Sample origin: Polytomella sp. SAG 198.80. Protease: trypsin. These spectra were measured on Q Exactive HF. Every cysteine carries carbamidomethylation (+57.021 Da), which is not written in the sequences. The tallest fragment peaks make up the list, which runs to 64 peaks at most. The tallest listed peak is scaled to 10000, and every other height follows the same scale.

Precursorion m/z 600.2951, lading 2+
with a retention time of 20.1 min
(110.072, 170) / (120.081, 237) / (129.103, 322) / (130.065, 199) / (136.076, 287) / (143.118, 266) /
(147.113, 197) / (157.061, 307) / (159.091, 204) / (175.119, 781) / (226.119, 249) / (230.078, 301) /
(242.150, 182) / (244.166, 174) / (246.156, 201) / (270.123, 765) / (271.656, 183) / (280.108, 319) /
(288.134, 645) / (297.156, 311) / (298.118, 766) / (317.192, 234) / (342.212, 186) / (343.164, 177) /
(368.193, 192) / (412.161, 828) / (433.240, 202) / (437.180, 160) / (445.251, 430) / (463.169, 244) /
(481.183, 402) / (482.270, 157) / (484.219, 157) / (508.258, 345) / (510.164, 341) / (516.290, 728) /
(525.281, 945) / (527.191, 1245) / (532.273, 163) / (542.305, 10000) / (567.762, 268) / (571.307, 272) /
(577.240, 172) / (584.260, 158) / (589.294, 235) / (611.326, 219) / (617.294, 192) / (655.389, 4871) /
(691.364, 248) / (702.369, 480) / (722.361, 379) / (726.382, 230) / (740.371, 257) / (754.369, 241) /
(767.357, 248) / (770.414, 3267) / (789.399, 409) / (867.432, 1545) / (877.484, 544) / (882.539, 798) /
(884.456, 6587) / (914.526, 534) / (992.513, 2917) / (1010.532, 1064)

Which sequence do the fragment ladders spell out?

With m/z 600.2951 and charge 2+, the precursor has a neutral mass of 1198.576 Da.

y series read C-terminus first; origin at water plus a proton (19.018):
y1 175.119: +156.101 = R
y2 246.156: +71.037 = A
y3 317.192: +71.036 = A
y4 445.251: +128.059 = Q
y5 542.305: +97.054 = P
y6 655.389: +113.084 = L/I
y7 770.414: +115.025 = D
y8 884.456: +114.042 = N
The whole peptide (MH+) lies 315.13 above the last y ion, matching a mass that would fit E + W

What the steps support is <gap 315.13>NDLPQAAR; they leave the rest open. I and L are not distinguished.

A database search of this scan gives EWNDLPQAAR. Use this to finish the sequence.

Gap 315.13 -> EW (315.122)
Whole peptide: calculated 1198.573 Da, measured 1198.576.

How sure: near certain, 99%
Annotated peaks:
y1: 175.119
y2: 246.156
y3: 317.192
y4: 445.251
y5: 542.305
y5^2+: 271.656
y6: 655.389
y7: 770.414
y8: 884.456
y5-NH3: 525.281
y8-NH3: 867.432
b2-H2O: 298.118
b3-H2O: 412.161
b4-H2O: 527.191
a2: 288.134
int PQ: 226.119
int ND: 230.078
int PQA: 297.156
int NDL: 343.164
int PQAA: 368.193
imm(W): 159.091